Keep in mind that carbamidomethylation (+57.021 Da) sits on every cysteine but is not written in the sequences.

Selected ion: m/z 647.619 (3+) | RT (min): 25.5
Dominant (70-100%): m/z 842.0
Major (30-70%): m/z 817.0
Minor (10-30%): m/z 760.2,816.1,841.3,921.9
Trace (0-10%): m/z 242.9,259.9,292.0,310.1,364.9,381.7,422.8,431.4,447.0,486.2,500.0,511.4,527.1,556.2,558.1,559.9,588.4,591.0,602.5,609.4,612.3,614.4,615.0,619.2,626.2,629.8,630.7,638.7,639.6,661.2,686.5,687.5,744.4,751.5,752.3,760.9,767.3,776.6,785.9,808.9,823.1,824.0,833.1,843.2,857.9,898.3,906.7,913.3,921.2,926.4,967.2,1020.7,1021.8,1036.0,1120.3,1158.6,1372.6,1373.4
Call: VCYFCANHIDHVDYK, 99%
Mods: only the fixed ones
Elemental formula: C86H121N23O25S2
Cleavages seen: 5 of 14
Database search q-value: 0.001
Species: Trichococcus patagoniensis
Neutral mass: 1939.835 Da
Order not shown by the fragments: C5-D13, Y14-K15
Identified fragments: 259.9 = b2, 310.1 = y2, 615.0 = y14³⁺, 686.5 = y11²⁺, 760.2 = y12²⁺, 816.1 = b13²⁺, 841.3 = y13²⁺

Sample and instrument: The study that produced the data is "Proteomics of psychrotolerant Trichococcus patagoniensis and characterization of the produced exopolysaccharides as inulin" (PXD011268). Source organism: Trichococcus patagoniensis. Recorded for this sample: strain: DSM 18806T; material: cells; treatment: growth at 30 °C; extract: French press lysate, in-gel tryptic digest; fraction: gel slice d. Cleaved with trypsin. Instrument and fragmentation method: LTQ Orbitrap, CID. Fragments were measured at unit resolution, so match them within 0.5 m/z.